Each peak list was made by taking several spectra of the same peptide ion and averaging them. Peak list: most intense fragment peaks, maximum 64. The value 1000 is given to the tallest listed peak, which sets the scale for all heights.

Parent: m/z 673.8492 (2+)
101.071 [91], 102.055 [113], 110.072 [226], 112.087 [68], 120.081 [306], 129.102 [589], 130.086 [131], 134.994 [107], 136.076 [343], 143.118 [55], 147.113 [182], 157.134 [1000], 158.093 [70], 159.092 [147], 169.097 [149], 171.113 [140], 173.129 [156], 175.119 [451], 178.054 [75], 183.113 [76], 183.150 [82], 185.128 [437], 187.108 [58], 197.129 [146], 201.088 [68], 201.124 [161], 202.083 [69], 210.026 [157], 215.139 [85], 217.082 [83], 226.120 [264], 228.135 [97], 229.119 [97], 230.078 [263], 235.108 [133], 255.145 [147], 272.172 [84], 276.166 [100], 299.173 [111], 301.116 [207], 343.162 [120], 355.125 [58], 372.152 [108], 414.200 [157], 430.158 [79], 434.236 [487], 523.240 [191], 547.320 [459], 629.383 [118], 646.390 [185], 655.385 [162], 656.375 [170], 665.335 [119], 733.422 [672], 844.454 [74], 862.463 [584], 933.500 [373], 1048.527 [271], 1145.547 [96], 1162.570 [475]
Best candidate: AINDAESVLGTTR
Probability correct: 0.99
Chemical formula: C55H95N17O22
Matched intensity: 63%
Residues the ladder does not order: A1-I2, G10-T11
Annotation:
- 102.055: Imm-E
- 112.087: Imm-R-NH3
- 143.118: int. LG-CO
- 157.134: a2
- 158.093: y1-NH3
- 169.097: int. SV-H2O
- 171.113: int. LG
- 175.119: y1
- 185.128: b2
- 187.108: int. SV
- 201.088: int. AE
- 202.083: int. ND-CO
- 217.082: int. ES
- 228.135: int. IN
- 230.078: int. ND
- 276.166: y2
- 299.173: b3
- 301.116: int. NDA
- 343.162: int. IND
- 414.200: b4
- 430.158: int. NDAE
- 434.236: y4
- 547.320: y5
- 646.390: y6
- 665.335: parent-NH3++
- 733.422: y7
- 844.454: y8-H2O
- 862.463: y8
- 933.500: y9
- 1048.527: y10
- 1145.547: y11-NH3
- 1162.570: y11

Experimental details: The sample material stems from Escherichia coli. Fragmentation was carried out by HCD.